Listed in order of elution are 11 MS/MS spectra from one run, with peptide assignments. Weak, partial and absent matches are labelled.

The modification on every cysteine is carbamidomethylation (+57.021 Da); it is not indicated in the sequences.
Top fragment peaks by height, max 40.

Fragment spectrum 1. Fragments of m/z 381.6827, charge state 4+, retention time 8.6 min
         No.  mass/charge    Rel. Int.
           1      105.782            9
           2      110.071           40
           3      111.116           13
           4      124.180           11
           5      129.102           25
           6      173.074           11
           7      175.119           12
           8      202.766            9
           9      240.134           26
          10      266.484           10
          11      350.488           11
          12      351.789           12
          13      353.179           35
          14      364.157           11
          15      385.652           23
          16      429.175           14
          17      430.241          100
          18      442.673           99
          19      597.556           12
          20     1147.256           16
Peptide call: HQDHDHNPLPGTR (confidence 0.90)
Elemental formula: C63H94N24O21
Identified fragments:
mz,ion
110.071,immonium H
175.119,y1
385.652,b6 2+
430.241,y4
442.673,b7 2+

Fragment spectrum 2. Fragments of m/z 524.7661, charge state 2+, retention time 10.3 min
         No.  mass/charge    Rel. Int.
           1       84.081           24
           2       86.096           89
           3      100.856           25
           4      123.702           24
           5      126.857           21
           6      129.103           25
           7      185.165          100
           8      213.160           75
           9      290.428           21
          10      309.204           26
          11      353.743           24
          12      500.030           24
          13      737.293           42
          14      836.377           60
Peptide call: VIVGSSTDDR (confidence 0.60)
Identified fragments:
mz,ion
86.096,immonium L/I
185.165,a2
213.160,b2
737.293,y7
836.377,y8

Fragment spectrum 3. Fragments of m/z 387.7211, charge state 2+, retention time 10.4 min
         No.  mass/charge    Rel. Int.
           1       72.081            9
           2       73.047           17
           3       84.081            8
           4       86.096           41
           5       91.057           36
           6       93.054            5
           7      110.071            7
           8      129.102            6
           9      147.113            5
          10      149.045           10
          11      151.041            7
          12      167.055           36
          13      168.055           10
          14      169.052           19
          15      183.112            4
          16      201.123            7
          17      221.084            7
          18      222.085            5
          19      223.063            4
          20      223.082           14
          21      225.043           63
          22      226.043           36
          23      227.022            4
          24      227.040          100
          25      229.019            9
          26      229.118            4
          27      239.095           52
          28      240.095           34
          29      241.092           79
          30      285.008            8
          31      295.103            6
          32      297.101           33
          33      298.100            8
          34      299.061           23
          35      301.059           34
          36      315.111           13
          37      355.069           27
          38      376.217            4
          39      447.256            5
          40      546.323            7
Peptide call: LDVAAGTK (confidence 0.90)
Elemental formula: C33H59N9O12
Identified fragments:
mz,ion
72.081,immonium V
84.081,immonium K-NH3
86.096,immonium L/I
129.102,y1-H2O
147.113,y1
201.123,a2
229.118,b2
376.217,y4
447.256,y5
546.323,y6

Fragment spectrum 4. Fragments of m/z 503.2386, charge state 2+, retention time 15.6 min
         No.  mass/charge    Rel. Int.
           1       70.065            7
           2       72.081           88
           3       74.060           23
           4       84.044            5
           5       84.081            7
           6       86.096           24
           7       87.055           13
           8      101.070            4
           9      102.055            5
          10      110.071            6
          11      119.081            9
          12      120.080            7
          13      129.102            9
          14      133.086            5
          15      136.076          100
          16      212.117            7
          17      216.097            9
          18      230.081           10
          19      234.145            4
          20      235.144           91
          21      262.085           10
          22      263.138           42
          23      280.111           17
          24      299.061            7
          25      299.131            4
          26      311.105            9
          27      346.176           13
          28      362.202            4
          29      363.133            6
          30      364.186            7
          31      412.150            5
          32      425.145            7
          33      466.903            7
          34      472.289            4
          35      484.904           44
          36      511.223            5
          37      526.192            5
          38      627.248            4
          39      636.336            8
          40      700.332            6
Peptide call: unknown

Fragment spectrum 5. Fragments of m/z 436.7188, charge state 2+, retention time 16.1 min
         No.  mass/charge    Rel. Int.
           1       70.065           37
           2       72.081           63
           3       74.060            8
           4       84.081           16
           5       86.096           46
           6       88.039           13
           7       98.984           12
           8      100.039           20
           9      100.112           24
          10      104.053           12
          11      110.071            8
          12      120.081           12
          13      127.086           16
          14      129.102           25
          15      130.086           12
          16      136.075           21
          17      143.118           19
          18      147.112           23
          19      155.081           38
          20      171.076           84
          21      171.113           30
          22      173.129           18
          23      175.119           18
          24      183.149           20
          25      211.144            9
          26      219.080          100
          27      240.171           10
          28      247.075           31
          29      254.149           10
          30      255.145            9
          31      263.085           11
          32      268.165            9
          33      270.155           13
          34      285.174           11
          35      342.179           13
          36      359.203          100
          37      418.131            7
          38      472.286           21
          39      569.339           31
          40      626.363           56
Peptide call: DMGPIPSR (confidence 0.99)
Elemental formula: C36H61N11O12S
Identified fragments:
mz,ion
70.065,immonium P
86.096,immonium L/I
88.039,a1
104.053,immonium M
127.086,int(GP-CO)
155.081,int(GP)
175.119,y1
183.149,int(PI-CO)
211.144,int(PI)
219.080,a2
247.075,b2
268.165,int(GPI)
285.174,y5 2+
342.179,y3-NH3
359.203,y3
472.286,y4
569.339,y5
626.363,y6

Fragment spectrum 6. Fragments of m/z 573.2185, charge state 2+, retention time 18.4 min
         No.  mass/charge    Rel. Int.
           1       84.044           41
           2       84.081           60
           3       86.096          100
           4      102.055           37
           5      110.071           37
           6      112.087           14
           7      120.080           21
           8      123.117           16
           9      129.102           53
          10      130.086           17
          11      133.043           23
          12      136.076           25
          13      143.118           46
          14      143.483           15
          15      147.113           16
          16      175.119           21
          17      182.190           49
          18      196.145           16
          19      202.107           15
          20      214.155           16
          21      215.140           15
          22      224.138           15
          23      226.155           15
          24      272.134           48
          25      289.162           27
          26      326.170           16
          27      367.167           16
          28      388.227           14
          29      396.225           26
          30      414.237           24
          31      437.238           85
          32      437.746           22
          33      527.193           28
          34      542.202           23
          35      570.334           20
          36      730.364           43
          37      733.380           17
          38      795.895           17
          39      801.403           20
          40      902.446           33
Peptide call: unknown

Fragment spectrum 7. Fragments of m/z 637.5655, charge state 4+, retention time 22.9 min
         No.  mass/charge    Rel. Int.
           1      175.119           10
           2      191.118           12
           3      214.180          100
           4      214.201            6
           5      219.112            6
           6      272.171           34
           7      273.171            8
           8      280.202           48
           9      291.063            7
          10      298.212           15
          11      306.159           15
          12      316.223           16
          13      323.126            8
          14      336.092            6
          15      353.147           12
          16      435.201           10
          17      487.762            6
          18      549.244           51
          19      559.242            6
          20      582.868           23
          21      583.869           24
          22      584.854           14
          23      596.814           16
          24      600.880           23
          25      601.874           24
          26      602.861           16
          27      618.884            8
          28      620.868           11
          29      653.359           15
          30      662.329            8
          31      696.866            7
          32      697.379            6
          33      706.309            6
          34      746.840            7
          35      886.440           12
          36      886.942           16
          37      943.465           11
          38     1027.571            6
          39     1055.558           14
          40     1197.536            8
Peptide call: FAVNRPEQIHLSYTDNINEMR (confidence 0.99)
Elemental formula: C110H171N33O35S
Identified fragments:
mz,ion
175.119,y1
191.118,a2
219.112,b2
306.159,y2
435.201,y3
549.244,y4
596.814,b10 2+
653.359,b11 2+
662.329,y5
696.866,b12 2+
746.840,y12 2+
886.440,b15 2+
886.942,b15 2+ isotope
943.465,b16 2+
1027.571,a9
1055.558,b9

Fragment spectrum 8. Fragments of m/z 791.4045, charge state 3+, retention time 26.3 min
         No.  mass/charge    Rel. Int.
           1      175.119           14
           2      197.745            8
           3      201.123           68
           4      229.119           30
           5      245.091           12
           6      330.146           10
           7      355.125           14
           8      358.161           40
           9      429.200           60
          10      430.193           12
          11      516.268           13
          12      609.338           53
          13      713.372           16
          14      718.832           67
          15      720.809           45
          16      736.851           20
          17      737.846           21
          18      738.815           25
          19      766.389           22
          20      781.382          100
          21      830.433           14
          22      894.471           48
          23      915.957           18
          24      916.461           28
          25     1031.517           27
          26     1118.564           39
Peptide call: DIEALGDKPAMISHIGDISYAR (confidence 0.90)
Elemental formula: C103H166N28O34S
Identified fragments:
mz,ion
175.119,y1
201.123,a2
229.119,b2
358.161,b3
429.200,b4
516.268,y9 2+
609.338,y5
781.382,y7
894.471,y8
915.957,y17 2+
916.461,y17 2+ isotope
1031.517,y9
1118.564,y10

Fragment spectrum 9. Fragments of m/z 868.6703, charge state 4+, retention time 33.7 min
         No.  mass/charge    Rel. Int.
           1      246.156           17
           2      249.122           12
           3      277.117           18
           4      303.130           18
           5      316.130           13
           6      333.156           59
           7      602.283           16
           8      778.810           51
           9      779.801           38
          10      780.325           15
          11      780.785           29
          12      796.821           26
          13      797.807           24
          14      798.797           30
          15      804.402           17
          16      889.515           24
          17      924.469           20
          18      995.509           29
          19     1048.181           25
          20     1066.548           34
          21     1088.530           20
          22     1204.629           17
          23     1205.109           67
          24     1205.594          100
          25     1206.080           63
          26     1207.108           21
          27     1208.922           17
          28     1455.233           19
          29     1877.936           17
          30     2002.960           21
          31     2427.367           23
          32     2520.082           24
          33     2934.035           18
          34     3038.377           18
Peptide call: NAFEWGSSAIPHSEDAIQVTQHAASYLVSEAR (confidence 0.60)
Identified fragments:
mz,ion
246.156,y2
303.130,int(GSSA)
316.130,b3-NH3
333.156,b3
924.469,y8
995.509,y9
1066.548,y10
1205.109,y22 2+

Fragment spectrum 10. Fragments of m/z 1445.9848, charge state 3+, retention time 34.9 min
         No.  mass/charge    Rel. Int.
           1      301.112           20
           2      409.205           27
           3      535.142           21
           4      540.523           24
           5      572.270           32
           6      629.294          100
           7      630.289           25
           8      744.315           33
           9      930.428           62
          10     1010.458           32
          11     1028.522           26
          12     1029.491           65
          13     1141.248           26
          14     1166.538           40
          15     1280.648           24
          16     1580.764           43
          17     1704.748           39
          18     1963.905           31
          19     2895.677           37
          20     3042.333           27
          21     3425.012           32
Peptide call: DGQSVEGSIHGVSGSGFTQMFEIDYQNGEHIVSVDGYFDK (confidence 0.60)
Identified fragments:
mz,ion
301.112,b3
409.205,y3
572.270,y4
629.294,y5
744.315,y6
930.428,y8
1010.458,b10
1029.491,y9
1166.538,b12

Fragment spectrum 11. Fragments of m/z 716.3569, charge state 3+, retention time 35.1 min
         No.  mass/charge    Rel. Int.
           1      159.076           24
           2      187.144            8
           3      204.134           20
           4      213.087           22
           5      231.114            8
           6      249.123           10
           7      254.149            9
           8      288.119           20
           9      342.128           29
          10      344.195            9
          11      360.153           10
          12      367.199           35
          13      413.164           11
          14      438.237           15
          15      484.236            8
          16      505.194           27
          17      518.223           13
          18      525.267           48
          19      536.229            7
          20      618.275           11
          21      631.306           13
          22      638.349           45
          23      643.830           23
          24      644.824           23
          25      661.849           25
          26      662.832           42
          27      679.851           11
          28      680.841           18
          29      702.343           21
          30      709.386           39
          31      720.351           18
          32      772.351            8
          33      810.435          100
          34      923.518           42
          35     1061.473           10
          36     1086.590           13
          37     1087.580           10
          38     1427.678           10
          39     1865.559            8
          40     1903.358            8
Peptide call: SAEFTLAPDEYITALSAYGK (confidence 0.99)
Elemental formula: C98H147N21O33
Identified fragments:
mz,ion
159.076,b2
204.134,y2
213.087,int(PD)
231.114,int(FT-H2O)
249.123,int(FT)
288.119,b3
342.128,int(PDE)
367.199,y3
413.164,int(APDE)
438.237,y4
505.194,int(PDEY)
518.223,b5-H2O
525.267,y5
536.229,b5
618.275,int(PDEYI)
631.306,b6-H2O
638.349,y6
702.343,b7-H2O
709.386,y7
720.351,b7
810.435,y8
923.518,y9
1061.473,b10
1086.590,y10
1427.678,y13

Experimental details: Sample details: organism: Arabidopsis thaliana; strain: Columbia; material: native 2D gel piece of submerged culture medium; genotype: wild type; medium: B5 liquid medium with 1% sucrose; extract: in-gel Lys-C/trypsin digest. Proteolysis: trypsin. MS instrument: Q Exactive | fragmentation: HCD.